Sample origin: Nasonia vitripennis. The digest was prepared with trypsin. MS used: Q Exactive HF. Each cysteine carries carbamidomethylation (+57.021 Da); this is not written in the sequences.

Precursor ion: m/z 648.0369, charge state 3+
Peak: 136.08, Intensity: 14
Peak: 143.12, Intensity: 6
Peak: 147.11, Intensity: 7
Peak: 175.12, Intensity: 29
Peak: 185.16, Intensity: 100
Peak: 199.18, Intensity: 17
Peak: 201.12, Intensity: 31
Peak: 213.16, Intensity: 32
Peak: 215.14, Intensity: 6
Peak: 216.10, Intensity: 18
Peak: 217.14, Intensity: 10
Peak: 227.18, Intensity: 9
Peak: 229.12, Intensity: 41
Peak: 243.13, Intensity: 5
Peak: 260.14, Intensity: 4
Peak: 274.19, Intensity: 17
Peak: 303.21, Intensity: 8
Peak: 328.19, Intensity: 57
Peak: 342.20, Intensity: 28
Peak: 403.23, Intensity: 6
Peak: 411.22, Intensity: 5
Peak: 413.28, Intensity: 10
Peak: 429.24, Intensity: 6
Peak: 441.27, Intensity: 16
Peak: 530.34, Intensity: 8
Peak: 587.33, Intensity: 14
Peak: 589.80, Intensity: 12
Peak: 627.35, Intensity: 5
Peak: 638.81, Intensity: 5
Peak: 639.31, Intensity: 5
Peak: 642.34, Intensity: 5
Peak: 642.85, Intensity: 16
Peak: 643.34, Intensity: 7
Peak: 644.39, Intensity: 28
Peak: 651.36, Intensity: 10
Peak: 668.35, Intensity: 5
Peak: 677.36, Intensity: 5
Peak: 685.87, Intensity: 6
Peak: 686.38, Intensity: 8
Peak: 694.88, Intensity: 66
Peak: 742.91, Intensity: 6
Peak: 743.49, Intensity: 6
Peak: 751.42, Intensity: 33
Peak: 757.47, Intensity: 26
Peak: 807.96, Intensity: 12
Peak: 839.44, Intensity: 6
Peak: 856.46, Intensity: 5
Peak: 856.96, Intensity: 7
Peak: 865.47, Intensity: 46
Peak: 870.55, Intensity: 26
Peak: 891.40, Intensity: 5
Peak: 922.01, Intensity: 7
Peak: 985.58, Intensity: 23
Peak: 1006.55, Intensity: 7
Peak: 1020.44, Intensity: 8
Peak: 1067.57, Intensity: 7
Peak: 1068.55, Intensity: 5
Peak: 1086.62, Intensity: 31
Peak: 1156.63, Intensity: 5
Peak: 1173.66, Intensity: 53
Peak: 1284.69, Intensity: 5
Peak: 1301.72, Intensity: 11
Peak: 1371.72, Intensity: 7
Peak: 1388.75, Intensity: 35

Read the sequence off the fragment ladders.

For precursor m/z 648.0369 and charge 3+: neutral mass 1941.089 Da.

y ions, from the C-terminus, starting at water plus a proton (19.018):
y1 175.12: +156.10 = R
y2 303.21: +128.09 = K
y4 530.34: +227.13 = a gap consistent with A + R, or L/I + N, or Q + V
y5 644.39: +114.05 = N
y6 757.47: +113.08 = L/I
y7 870.55: +113.08 = L/I
y8 985.58: +115.03 = D
y9 1086.62: +101.04 = T
y10 1173.66: +87.04 = S
y11 1301.72: +128.06 = Q
y12 1388.75: +87.03 = S
Last y ion to whole peptide (MH+): 553.35 = a gap, left open

b ladder (N-terminus first), start = proton (1.007):
b2 213.16: +212.15 = a gap consistent with L/I + V
b3 328.19: +115.03 = D
b4 441.27: +113.08 = L/I

From b 441.27, y 1388.75 and the neutral mass: 113.08 = L/I

Partial sequence: [212.15]DLLSQSTDLLN[227.13]KR. L = Leu or Ile.

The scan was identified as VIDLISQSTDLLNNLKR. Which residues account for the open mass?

212.15 = VI (calculated 212.152)
227.13 = NL (calculated 227.127)
Total: 1941.089 Da calculated, 1941.089 Da from the precursor.

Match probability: 0.99
Fragment matches: 175.12 is y1 | 303.21 is y2 | 530.34 is y4 | 644.39 is y5 | 757.47 is y6 | 870.55 is y7 | 985.58 is y8 | 1086.62 is y9 | 1173.66 is y10 | 587.33 is y10++ | 1301.72 is y11 | 651.36 is y11++ | 1388.75 is y12 | 694.88 is y12++ | 751.42 is y13++ | 807.96 is y14++ | 865.47 is y15++ | 922.01 is y16++ | 213.16 is b2 | 328.19 is b3 | 441.27 is b4 | 627.35 is y5-NH3 | 1156.63 is y10-NH3 | 1284.69 is y11-NH3 | 642.85 is y11-NH3++ | 1371.72 is y12-NH3 | 685.87 is y12-H2O++ | 742.91 is y13-NH3++ | 856.96 is y15-NH3++ | 839.44 is b8-NH3 | 185.16 is a2 | 413.28 is a4 | 199.18 is int(LI-CO) | 201.12 is int(IS) | 216.10 is int(SQ) | 227.18 is int(LI) | 229.12 is int(ID) | 342.20 is int(IDL) | 686.38 is y12-H2O++ isotope